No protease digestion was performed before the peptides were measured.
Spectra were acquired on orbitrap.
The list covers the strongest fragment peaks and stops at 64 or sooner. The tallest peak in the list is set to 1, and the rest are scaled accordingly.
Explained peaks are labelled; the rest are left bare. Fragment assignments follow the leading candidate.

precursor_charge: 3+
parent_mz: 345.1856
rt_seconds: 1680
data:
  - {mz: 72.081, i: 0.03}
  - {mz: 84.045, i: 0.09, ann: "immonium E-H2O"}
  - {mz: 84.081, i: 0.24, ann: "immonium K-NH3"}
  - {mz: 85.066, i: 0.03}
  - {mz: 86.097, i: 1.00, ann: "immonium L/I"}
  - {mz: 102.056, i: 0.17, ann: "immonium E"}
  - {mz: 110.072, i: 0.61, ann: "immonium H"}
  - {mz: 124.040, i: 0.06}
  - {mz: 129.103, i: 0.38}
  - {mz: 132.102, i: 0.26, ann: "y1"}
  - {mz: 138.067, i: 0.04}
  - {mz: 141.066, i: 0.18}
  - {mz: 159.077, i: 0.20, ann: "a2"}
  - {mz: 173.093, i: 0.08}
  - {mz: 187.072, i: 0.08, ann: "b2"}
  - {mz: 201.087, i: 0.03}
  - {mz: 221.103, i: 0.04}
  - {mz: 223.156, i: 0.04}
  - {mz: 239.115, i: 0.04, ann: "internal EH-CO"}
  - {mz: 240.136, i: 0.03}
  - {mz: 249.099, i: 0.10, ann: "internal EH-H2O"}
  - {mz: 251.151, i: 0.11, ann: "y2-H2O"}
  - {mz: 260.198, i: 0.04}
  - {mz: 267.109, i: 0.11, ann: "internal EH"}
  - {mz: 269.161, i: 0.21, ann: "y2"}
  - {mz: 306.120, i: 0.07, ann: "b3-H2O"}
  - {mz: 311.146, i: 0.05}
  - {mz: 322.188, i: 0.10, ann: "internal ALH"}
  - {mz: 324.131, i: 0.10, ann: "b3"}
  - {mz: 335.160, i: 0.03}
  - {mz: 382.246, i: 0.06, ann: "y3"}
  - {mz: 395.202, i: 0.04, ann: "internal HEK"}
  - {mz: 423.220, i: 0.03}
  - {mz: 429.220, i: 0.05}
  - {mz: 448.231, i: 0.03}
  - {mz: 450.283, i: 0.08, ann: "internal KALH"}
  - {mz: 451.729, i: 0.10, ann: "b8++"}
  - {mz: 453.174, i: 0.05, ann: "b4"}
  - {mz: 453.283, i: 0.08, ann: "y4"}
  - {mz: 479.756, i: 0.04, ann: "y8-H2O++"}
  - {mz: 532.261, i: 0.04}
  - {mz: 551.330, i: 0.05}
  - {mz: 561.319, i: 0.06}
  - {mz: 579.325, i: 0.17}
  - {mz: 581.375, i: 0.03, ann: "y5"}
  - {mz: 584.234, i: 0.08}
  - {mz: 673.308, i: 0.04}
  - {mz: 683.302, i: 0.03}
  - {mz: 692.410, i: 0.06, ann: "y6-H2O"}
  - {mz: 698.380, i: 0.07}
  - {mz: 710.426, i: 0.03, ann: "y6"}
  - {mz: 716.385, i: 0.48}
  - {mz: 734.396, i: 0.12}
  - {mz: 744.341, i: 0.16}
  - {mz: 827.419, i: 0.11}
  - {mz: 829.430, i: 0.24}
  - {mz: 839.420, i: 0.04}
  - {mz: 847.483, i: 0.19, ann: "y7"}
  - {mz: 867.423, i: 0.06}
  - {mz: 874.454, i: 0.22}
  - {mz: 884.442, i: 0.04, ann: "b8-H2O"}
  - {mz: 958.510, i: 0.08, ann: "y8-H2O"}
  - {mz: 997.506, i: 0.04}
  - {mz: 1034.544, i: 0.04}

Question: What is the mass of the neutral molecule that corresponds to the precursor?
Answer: It comes to 1032.535 Da, via (m/z − 1.00728) × 3.

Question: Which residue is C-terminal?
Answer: Leucine or isoleucine (L/I).

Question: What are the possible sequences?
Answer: GEHEKALHI
Chance of being right: 0.99

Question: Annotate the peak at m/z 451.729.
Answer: That's b8++ at m/z 451.729, in other words the first 8 residues (GEHEKALH), charge 2+.